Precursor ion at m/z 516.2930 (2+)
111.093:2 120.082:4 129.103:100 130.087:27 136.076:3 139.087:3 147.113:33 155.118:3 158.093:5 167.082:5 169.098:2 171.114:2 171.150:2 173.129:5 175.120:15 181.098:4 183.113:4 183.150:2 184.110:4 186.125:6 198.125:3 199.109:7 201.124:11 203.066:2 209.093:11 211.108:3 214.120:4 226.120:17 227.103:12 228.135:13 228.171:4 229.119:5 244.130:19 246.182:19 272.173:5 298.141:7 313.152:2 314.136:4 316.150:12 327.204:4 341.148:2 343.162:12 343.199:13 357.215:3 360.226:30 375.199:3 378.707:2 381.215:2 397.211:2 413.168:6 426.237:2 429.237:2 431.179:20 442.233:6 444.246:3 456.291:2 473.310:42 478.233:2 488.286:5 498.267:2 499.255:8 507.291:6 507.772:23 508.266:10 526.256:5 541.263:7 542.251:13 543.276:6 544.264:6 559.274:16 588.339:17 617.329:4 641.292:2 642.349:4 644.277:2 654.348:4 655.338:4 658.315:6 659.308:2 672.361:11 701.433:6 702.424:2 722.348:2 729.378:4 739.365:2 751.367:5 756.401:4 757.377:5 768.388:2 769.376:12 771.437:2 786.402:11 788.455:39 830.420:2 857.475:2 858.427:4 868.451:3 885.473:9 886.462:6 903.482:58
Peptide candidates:
* KDSLDINVK, 0.99
Formula: C44H78N12O16 | Monoisotopic mass: 1030.5659 Da | Mass error: +5.4 ppm | Intensity explained: 74% | Organism: Homo sapiens
Assignments: y1-H2O at 129.103; y8 at 903.482; y4 at 473.310; y7 at 788.455; y1 at 147.113; y3 at 360.226; y1-NH3 at 130.087; DSLD internal at 431.179; y2 at 246.182; b2 at 244.130; b2-H2O at 226.120; y5 at 588.339; b5 at 559.274; y3-NH3 at 343.199; b5-NH3 at 542.251; IN internal at 228.135; b2-NH3 at 227.103; b7-NH3 at 769.376; DSL internal at 316.150; DIN internal at 343.162; b7 at 786.402; SL internal at 201.124; b6 at 672.361; b8 at 885.473; DSL-H2O internal at 298.141; b5-H2O at 541.263; NV-CO internal at 186.125; prec-H2O^2 at 507.291; DINV internal at 442.233; y8-NH3 at 886.462; LD internal at 229.119; SL-CO internal at 173.129; INV internal at 327.204; SL-H2O internal at 183.113; y2-H2O at 228.171; NV internal at 214.120; b6-H2O at 654.348; b3-NH3 at 314.136; b6-NH3 at 655.338; b4 at 444.246; b8-NH3 at 868.451; b3-H2O at 313.152; b4-H2O at 426.237; DS internal at 203.066; b7-H2O at 768.388; SLDI internal at 429.237; a8 at 857.475

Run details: The sample comes from Homo sapiens. MS/MS fragmentation: HCD.